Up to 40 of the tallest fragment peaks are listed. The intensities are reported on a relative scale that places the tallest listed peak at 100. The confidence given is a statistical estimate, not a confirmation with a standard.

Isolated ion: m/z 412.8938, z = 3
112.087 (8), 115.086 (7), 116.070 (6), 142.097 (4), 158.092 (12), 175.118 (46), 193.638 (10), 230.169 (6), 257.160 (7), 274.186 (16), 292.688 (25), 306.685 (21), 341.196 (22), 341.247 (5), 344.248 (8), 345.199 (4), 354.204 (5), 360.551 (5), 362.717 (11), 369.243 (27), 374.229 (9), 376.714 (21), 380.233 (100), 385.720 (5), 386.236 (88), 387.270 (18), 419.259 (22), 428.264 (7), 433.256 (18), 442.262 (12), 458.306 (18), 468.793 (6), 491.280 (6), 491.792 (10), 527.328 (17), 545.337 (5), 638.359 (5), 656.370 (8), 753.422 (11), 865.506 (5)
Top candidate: (+229.16)-RPES(+79.97)ALVR
Chance of being right: 0.99
Modifications: a TMT 6/10/11-plex tag on the N-terminus and phosphorylation on S4 | Elemental formula: C47[13C]4H91N15[15N]O17P | Calculated monoisotopic mass: 1235.6590 Da | Precursor error: +0.4 ppm | Explained intensity: 56% | Bond coverage: 6 of 7 | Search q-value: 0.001 | Observed mass: 1235.660 Da | Residues whose order the peaks leave open: P2-E3
Matched peaks:
| m/z | ion |
|---|---|
| 112.087 | R-NH3 immonium |
| 158.092 | y1-NH3 |
| 175.118 | y1 |
| 193.638 | b1++ |
| 230.169 | intact tag |
| 257.160 | y2-NH3 |
| 274.186 | y2 |
| 306.685 | b3++ |
| 341.196 | b4-H3PO4++ |
| 376.714 | b5-H3PO4++ |
| 380.233 | parent-H3PO4+++ |
| 387.270 | y3 |
| 433.256 | b6-H3PO4++ |
| 458.306 | y4 |
| 527.328 | y5-H3PO4 |
| 656.370 | y6-H3PO4 |
| 753.422 | y7-H3PO4 |
| 865.506 | b6-H3PO4 |

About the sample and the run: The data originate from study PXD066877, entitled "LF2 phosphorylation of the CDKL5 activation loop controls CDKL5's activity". The sample derives from Chlamydomonas reinhardtii. Conditions of this sample: method: TMT 6-plex, Q Exactive Plus. Cleaved with trypsin. MS/MS fragmentation: HCD.